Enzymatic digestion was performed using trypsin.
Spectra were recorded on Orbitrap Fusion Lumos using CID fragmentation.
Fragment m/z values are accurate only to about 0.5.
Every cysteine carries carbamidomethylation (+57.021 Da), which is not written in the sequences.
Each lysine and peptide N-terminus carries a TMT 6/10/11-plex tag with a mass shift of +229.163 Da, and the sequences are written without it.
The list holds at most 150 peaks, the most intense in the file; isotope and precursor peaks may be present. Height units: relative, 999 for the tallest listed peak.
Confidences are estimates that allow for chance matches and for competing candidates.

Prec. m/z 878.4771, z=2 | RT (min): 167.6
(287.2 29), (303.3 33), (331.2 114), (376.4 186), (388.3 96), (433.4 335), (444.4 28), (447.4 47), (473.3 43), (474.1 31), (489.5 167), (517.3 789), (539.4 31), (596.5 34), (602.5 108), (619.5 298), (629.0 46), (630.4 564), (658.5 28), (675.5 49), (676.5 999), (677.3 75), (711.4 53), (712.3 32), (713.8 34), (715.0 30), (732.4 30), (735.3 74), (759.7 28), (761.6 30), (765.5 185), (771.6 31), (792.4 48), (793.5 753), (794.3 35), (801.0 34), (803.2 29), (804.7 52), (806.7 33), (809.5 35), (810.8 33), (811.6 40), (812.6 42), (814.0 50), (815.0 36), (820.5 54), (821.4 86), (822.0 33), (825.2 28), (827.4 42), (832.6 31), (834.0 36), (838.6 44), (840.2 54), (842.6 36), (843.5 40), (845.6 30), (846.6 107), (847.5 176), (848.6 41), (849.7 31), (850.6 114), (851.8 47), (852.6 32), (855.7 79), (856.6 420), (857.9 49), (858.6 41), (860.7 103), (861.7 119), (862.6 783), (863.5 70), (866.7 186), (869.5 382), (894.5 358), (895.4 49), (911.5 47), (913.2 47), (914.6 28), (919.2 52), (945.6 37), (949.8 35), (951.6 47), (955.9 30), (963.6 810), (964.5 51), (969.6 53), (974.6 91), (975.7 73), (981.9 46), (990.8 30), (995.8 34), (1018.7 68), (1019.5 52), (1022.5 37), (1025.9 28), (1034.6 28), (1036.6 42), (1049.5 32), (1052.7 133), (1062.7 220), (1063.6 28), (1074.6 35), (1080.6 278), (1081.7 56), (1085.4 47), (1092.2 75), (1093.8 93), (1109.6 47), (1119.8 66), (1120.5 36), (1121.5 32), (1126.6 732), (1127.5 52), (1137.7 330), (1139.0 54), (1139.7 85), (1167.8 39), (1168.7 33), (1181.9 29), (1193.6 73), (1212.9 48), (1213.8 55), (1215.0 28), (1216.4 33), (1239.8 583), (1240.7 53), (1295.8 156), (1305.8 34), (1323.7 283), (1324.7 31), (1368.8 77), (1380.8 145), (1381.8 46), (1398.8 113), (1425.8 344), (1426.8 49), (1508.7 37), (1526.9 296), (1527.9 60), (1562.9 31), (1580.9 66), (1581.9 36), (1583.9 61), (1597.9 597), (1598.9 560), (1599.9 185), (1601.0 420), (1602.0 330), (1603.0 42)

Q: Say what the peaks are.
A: 376.4 = y1 +K; 433.4 = y2 +G; 619.5 = y3 +W; 676.5 = y4 +G; 862.6 = y5 +W; 963.6 = y6 +T; 1126.6 = y7 +Y; 1239.8 = y8 +L; 1368.8 = y9 +E; 1425.8 = y10 +G; 331.2 = b1 +T; 388.3 = b2 +G; 517.3 = b3 +E; 630.4 = b4 +L; 793.5 = b5 +Y; 894.5 = b6 +T; 1080.6 = b7 +W; 1137.7 = b8 +G; 1323.7 = b9 +W; 1380.8 = b10 +G; 945.6 = y6-H2O; 1062.7 = b7-H2O; 1305.8 = b9-H2O; 303.3 = a1; 489.5 = a3; 765.5 = a5; 602.5 = a4 or y3-NH3; 869.5 = prec-H2O++; 677.3 = y4 isotope; 863.5 = y5 isotope; 895.4 = b6 isotope; 964.5 = y6 isotope; 1063.6 = b7-H2O isotope; 1081.7 = b7 isotope; 1127.5 = y7 isotope; 1240.7 = y8 isotope; 1324.7 = b9 isotope; 1381.8 = b10 isotope; 1426.8 = y10 isotope

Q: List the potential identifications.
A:
#1 TGELYTWGWGK: confident, 99%